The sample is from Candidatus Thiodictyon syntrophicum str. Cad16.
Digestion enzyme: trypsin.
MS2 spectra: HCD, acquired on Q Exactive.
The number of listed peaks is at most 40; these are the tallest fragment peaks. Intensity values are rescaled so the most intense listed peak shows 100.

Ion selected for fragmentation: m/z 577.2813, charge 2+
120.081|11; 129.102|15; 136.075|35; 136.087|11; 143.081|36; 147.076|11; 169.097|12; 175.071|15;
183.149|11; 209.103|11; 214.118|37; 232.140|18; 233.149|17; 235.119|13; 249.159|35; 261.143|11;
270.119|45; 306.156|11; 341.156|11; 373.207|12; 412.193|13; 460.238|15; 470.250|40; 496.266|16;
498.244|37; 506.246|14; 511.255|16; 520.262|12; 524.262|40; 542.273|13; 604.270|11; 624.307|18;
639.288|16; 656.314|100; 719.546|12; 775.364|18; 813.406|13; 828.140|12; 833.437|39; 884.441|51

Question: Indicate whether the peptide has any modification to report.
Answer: No, there is none to report.

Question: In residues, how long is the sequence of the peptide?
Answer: Number of residues: 11.

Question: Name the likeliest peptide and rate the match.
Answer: AAAFHPFAAHN
Probability correct: 0.99

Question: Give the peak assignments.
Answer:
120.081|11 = immonium F; 129.102|15 = ?; 136.075|35 = ?; 136.087|11 = ?; 143.081|36 = b2; 147.076|11 = ?; 169.097|12 = ?; 175.071|15 = ?;
183.149|11 = ?; 209.103|11 = int AH; 214.118|37 = b3; 232.140|18 = ?; 233.149|17 = ?; 235.119|13 = int HP; 249.159|35 = ?; 261.143|11 = ?;
270.119|45 = y2; 306.156|11 = ?; 341.156|11 = y3; 373.207|12 = ?; 412.193|13 = y4; 460.238|15 = ?; 470.250|40 = a5; 496.266|16 = ?;
498.244|37 = b5; 506.246|14 = y9²⁺; 511.255|16 = b10²⁺; 520.262|12 = ?; 524.262|40 = int PFAAH; 542.273|13 = ?; 604.270|11 = ?; 624.307|18 = ?;
639.288|16 = y6-NH3; 656.314|100 = y6; 719.546|12 = ?; 775.364|18 = ?; 813.406|13 = b8; 828.140|12 = ?; 833.437|39 = ?; 884.441|51 = b9